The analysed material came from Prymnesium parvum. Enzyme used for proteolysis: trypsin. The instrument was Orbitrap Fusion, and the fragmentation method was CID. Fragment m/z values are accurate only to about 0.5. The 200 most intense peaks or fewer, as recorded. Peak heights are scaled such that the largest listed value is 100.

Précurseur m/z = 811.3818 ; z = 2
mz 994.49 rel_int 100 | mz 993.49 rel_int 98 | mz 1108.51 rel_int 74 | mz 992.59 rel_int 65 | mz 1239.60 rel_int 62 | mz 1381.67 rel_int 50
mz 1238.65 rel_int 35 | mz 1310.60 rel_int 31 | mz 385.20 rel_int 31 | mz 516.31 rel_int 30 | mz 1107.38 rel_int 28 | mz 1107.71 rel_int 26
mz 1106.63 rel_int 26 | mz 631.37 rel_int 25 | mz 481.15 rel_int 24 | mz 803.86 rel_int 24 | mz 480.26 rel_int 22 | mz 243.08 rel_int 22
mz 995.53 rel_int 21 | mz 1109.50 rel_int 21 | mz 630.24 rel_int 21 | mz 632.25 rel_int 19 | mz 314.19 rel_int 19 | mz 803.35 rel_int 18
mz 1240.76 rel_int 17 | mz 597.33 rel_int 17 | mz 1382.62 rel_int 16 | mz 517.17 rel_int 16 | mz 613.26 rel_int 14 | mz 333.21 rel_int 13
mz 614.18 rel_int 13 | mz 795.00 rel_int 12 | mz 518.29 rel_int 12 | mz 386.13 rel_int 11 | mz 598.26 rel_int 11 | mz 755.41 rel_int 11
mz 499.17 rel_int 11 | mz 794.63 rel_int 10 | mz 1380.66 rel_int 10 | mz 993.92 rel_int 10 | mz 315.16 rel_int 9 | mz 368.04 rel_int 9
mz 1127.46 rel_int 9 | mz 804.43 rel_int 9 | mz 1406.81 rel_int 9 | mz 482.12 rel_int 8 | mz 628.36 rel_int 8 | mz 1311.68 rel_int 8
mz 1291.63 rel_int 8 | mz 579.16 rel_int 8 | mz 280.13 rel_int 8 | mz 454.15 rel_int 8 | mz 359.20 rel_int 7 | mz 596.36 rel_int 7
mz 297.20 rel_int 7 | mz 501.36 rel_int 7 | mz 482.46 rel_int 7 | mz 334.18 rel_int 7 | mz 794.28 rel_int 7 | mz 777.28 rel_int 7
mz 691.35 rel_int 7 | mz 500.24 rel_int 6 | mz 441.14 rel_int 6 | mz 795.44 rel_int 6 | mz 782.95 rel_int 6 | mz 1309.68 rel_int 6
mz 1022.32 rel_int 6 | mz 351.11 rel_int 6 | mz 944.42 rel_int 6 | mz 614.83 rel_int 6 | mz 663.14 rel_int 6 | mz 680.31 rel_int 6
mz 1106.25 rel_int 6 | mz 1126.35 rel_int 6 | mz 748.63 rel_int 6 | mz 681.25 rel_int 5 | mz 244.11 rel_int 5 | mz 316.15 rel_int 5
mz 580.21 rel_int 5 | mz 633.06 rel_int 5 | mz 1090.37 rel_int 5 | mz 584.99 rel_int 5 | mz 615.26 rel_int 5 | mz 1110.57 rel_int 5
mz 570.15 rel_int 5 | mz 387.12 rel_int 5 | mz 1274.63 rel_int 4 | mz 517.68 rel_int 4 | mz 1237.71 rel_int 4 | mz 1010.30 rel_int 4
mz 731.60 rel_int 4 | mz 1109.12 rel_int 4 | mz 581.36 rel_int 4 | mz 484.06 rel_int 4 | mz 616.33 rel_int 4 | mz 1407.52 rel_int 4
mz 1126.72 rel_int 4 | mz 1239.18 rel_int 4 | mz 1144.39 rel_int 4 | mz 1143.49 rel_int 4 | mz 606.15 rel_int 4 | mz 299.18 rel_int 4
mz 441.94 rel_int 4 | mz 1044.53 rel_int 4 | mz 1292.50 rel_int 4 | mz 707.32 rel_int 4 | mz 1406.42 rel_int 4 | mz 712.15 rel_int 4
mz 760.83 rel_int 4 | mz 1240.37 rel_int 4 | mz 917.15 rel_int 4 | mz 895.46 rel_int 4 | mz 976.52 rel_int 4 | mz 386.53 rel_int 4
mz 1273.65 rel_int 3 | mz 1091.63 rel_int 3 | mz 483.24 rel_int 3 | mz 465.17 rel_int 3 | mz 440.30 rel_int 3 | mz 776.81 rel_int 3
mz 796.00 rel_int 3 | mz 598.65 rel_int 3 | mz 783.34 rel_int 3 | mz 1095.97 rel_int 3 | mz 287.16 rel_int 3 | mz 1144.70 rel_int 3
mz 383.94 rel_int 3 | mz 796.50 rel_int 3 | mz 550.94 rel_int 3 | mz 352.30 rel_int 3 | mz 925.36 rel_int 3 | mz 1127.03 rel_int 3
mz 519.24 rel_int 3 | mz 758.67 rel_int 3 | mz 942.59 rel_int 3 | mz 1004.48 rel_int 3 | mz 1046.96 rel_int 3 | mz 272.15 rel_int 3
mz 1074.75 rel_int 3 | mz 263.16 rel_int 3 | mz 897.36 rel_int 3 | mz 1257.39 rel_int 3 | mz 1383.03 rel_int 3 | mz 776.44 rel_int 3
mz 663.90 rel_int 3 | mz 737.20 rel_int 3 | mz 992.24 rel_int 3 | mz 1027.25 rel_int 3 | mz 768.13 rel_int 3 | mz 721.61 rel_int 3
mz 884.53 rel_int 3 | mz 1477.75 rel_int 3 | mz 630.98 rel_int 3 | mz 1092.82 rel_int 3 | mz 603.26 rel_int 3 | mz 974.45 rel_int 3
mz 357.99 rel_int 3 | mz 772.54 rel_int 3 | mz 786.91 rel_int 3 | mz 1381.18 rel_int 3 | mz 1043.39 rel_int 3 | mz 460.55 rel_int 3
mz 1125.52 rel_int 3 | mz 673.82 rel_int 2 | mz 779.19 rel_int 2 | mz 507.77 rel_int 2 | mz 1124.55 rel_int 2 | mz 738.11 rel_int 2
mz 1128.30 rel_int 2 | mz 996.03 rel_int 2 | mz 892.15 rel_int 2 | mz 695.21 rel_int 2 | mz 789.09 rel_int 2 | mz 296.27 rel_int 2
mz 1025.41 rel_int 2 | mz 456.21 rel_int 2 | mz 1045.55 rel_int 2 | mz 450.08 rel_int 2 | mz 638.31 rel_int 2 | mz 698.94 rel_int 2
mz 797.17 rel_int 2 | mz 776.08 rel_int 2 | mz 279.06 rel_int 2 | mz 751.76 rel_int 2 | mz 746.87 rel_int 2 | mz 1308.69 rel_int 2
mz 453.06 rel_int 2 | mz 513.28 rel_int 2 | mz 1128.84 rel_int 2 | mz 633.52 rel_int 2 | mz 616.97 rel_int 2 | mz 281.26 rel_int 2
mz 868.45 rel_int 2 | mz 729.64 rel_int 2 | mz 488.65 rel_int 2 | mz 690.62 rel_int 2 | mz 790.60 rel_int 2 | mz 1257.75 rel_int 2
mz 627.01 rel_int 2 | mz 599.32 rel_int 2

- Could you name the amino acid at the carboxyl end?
  K, that is, lysine.

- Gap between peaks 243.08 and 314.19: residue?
  The step is 71.11; alanine (A) has residue mass 71.04 and matches it.

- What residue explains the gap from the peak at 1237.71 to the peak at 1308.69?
  Gap: 70.98 | Match: alanine (A) | Residue mass: 71.04

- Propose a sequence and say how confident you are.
  NQAAMNPTNTVFDAK - almost certain

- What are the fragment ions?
  b2 243.08; b3-NH3 297.20; b3 314.19; y3 333.21; b4-NH3 368.04; b4 385.20; b4 isotope 386.13; y4 480.26; b5-NH3 499.17; b5 516.31; b6-NH3 613.26; b6 630.24; y6 680.31; y7 794.63; y8 895.46; y9 992.59; b10 1043.39; y10 1106.63; b11-H2O 1124.55; y11 1237.71; y12-NH3 1291.63; y12-NH3 isotope 1292.50; y12 1308.69